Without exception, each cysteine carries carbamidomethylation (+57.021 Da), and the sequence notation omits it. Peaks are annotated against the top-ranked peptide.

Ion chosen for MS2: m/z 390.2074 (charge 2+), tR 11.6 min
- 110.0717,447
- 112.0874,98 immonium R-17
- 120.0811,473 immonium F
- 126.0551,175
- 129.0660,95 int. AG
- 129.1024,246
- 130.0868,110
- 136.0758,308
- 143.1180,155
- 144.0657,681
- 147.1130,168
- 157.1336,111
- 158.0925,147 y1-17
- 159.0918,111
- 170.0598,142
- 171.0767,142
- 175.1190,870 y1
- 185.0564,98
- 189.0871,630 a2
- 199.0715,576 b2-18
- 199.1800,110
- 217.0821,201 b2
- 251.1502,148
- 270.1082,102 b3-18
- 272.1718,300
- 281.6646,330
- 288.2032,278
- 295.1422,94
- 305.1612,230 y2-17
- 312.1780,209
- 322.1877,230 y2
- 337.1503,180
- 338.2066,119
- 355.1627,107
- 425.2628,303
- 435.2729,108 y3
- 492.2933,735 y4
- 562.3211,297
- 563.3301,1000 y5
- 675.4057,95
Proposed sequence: DTAGIFR, almost certain, 99%
Chemical formula: C34H54N10O11; Theoretical neutral mass: 778.3974 Da; Error: +3.7 ppm; Explained intensity: 50%; Cleavages seen: 5 of 6; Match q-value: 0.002; Neutral mass: 778.400 Da; Stretches of unproven order: D1-T2

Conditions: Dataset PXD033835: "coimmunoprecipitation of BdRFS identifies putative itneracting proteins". Species: Brachypodium distachyon. Sample details: material: leaf; health: healthy; extract: co-immunoprecipitation eluate, in-gel trypsin digest. The peptides result from digestion with trypsin. Precursors were fragmented using HCD; instrument: Q Exactive HF.